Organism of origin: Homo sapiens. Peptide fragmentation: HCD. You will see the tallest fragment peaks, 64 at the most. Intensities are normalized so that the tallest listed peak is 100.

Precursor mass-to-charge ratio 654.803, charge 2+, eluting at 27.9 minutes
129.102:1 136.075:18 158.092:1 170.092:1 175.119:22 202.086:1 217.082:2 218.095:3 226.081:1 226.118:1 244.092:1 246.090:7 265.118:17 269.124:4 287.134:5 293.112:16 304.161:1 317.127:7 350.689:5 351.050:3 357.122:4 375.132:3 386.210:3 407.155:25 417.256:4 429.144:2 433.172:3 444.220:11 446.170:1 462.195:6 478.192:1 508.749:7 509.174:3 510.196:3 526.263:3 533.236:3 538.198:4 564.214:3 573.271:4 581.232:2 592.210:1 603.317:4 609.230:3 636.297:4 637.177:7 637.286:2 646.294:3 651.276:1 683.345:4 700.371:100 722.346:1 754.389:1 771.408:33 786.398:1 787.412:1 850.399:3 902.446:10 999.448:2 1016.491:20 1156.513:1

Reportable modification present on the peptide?
No, nothing to report.

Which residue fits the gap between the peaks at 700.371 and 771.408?
The two peaks differ by 71.037; this matches alanine (A), residue mass 71.037.

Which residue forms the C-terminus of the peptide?
Arginine, R.

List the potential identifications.
YENMAPGENKR (prob. 99%)

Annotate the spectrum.
imm Y at 136.075, y1-17 at 158.092, y1 at 175.119, int. NM-28 at 218.095, int. EN-18 at 226.081, int. APG at 226.118, int. EN at 244.092, int. NM at 246.090, a2 at 265.118, b2 at 293.112, int. NMA at 317.127, y6^2+ at 350.689, int. ENM-18 at 357.122, int. ENM at 375.132, y7^2+ at 386.210, b3 at 407.155, y3 at 417.256, int. ENMA at 446.170, y9^2+ at 508.749, int. PGENK at 526.263, b4 at 538.198, y10^2+ at 573.271, b5-17 at 592.210, y5 at 603.317, b5 at 609.230, prec-17^2+ at 646.294, y6-17 at 683.345, y6 at 700.371, y7-17 at 754.389, y7 at 771.408, y8 at 902.446, y9 at 1016.491